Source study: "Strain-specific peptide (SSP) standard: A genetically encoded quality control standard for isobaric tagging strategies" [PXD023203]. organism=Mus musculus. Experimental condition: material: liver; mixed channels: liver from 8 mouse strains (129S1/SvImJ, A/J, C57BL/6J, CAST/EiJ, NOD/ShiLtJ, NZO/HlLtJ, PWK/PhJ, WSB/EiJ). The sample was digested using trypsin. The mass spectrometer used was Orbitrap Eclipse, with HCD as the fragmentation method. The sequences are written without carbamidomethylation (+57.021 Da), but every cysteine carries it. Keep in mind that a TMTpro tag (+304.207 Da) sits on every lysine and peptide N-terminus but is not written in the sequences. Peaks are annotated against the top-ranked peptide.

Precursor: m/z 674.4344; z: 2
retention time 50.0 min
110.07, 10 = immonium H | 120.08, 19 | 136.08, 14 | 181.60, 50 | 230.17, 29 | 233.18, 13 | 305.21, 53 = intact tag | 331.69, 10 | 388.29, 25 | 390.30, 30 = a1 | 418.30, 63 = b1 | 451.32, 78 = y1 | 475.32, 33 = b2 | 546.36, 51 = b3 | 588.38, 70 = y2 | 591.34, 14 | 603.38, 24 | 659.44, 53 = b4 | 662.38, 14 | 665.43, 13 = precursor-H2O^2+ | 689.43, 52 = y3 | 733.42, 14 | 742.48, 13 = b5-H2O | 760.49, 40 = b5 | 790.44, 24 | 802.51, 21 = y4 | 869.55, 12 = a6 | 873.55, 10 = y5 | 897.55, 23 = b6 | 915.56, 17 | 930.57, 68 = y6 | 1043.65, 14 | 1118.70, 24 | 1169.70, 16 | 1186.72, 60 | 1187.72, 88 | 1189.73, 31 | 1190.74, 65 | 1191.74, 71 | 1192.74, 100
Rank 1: IGALTHK [confident]
Calculated monoisotopic mass: 1346.8531 Da | Precursor mass error: +0.8 ppm | Intensity explained: 48% | Bond coverage: 6 of 6 | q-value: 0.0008 | Species: Mus musculus